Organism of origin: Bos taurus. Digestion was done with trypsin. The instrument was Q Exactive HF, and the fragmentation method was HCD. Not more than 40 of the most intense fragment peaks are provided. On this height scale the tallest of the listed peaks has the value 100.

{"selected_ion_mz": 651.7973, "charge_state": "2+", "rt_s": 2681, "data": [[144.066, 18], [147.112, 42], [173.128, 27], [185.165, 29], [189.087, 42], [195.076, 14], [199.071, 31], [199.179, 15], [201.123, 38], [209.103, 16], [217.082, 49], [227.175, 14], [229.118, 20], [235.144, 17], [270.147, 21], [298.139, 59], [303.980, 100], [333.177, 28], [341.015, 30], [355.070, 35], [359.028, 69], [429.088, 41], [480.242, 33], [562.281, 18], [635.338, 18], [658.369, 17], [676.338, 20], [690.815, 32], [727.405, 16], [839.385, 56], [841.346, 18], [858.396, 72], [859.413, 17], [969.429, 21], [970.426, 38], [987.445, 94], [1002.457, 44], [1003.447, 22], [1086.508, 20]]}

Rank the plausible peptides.
DTVENTYFGEK (confidence 0.99)

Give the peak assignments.
987.445 = y8+ | 858.396 = y7+ | 298.139 = b3-H2O+ | 217.082 = b2+ | 147.112 = y1+ | 189.087 = a2+ | 201.123 = internal TV | 970.426 = b8+ | 480.242 = y4+ | 199.071 = b2-H2O+ | 333.177 = y3+ | 173.128 = internal TV-CO | 969.429 = y8-H2O+ | 1086.508 = y9+ | 229.118 = internal VE

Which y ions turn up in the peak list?
y1, y3, y4, y7, y8 and y9.

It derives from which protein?
Thymopoietin (TMPO, F1MCA8), residues 320 to 330.

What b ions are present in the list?
b2 and b8.